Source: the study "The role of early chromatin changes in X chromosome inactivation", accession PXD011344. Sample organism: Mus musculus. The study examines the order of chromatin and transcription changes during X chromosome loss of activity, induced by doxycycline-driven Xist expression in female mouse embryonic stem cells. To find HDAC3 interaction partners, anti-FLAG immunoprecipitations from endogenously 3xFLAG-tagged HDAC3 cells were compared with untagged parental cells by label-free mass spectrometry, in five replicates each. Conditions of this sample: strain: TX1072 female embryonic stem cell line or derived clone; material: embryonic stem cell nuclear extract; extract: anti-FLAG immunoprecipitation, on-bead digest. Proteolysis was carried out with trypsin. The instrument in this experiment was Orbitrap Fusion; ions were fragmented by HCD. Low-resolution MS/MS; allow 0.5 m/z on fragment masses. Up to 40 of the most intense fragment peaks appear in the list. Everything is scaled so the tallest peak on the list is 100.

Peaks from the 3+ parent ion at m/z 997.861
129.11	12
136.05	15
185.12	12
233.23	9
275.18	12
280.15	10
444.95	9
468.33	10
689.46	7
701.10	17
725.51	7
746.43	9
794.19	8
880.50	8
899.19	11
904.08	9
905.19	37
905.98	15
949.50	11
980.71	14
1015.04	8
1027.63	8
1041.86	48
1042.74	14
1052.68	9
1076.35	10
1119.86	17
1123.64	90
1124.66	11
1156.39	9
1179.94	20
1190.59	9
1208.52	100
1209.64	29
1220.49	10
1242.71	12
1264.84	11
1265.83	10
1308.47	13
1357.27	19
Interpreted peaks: 129.11 y1-H2O, 136.05 immonium Y, 275.18 y2, 746.43 b7, 899.19 y16^2, 905.19 y25^3, 1015.04 b18^2, 1041.86 y19^2, 1179.94 y21^2, 1208.52 y22^2, 1264.84 y23^2, 1308.47 y24^2
Putative IDs:
#1 YDPSIGIYGLDFYVVLGRPGFSIADKK via the M+1 peak	0.60
Neutral mass: 2990.561 Da (M+1 peak)